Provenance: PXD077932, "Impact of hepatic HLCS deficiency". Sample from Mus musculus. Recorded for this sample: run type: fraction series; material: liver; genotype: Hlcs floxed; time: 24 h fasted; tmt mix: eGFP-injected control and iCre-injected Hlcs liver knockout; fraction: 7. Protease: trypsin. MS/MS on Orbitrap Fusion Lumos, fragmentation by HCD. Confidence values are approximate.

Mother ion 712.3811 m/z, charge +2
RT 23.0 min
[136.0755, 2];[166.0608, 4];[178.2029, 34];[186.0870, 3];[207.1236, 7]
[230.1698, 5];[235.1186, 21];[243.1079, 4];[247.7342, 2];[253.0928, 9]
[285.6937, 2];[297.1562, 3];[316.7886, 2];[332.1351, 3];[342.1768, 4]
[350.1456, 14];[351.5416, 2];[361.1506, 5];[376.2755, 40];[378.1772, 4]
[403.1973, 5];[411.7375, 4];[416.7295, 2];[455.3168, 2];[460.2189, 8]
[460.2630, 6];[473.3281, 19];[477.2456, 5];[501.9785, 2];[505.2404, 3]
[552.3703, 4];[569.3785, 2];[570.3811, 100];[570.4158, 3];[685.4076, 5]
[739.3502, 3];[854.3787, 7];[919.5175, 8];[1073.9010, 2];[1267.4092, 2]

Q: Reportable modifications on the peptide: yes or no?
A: Yes, it has a TMT 6/10/11-plex tag on K11.

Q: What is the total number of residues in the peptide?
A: Residue count: 11.

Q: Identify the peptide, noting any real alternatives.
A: VGQGYPHDPPK[+229.1629]
Certainty: 99%

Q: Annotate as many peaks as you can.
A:
570.3811  y3
376.2755  y1
235.1186  int(PH)
473.3281  y2
350.1456  int(PHD)
253.0928  int(HD)
919.5175  y6
854.3787  b8
207.1236  int(PH-CO)
460.2630  y6++
685.4076  y4
230.1698  intact tag
477.2456  a5
552.3703  y3-H2O
411.7375  y5++
342.1768  b4
243.1079  int(GQG)
505.2404  b5
186.0870  int(GQ)
739.3502  b7
455.3168  y2-H2O
136.0755  imm. Y

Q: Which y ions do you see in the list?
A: y1, y2, y3, y4, y5 and y6.

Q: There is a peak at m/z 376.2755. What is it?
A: The m/z 376.2755 peak is y1, meaning the last residue (K), charge 1+.

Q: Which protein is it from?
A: NEDD8-conjugating enzyme Ubc12 (Ube2m, P61082), residues 82 to 92.

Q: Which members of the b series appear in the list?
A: b4, b5, b7 and b8.